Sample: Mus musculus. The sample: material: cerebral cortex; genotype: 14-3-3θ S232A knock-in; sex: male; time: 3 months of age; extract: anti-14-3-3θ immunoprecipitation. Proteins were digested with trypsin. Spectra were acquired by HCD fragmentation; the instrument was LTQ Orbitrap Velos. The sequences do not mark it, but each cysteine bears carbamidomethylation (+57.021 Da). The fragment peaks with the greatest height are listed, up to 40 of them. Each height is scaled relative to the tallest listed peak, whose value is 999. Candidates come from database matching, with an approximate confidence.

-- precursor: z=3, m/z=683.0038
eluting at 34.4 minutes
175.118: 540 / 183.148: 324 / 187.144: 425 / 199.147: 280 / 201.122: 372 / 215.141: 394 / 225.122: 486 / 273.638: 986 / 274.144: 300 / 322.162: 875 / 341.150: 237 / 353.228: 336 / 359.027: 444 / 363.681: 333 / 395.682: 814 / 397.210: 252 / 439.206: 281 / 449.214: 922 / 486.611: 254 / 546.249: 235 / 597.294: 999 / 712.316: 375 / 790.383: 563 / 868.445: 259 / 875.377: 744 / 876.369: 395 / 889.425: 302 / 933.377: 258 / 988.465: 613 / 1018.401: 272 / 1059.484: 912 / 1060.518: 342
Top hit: HVDPPPM(ox)VVALYDYTASR, confident, 98%
Mods: oxidation on M7
Elemental formula: C92H139N23O28S
Calculated monoisotopic mass: 2045.9881 Da
Matched intensity: 67%
Bond coverage: 10 of 17
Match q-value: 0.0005
Source protein: Jouberin (Ahi1, Q8K3E5)
Precursor neutral mass: 2045.990 Da
Interpreted peaks:
mz,ion
175.118,y1
597.294,y5
712.316,y6
875.377,y7
1059.484,y9
449.214,b4
546.249,b5
273.638,b5²⁺
322.162,b6²⁺
790.383,b7
395.682,b7²⁺
889.425,b8
988.465,b9
199.147,int(VV)
439.206,int(PPPM(ox))
274.144,b5²⁺ M+1
876.369,y7 M+1